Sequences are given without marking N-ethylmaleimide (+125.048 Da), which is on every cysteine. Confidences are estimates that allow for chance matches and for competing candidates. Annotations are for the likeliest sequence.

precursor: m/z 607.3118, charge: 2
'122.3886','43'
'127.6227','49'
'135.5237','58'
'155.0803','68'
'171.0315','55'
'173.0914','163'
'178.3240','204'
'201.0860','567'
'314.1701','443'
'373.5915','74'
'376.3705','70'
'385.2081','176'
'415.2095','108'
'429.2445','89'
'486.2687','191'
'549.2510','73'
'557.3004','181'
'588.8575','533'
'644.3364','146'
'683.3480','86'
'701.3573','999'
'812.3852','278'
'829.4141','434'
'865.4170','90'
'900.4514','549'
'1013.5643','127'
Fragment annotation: [(429.2445, "y4"), (486.2687, "y5"), (557.3004, "y6"), (644.3364, "y7"), (701.3573, "y8"), (829.4141, "y9"), (415.2095, "y9²⁺"), (900.4514, "y10"), (201.0860, "b2"), (314.1701, "b3"), (385.2081, "b4"), (683.3480, "y8-H2O"), (812.3852, "y9-NH3"), (173.0914, "a2"), (155.0803, "internal GP")]
Top candidate: AELAQGSAGPNAK
Posterior probability: 0.99
Precursor error: -0.7 ppm | Share of listed intensity explained: 76% | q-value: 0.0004 | Precursor neutral mass: 1212.609 Da | Residues the ladder does not order: A1-E2, P10-K13

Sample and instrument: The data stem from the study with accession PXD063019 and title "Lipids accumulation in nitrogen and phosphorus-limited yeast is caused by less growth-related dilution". Species listed for the study: Yarrowia lipolytica and Rhodotorula toruloides. Sample details: strain: IFO0880; material: cells; method: label-free data-dependent acquisition, Orbitrap Fusion Lumos. Digestion enzyme: trypsin. These are HCD spectra.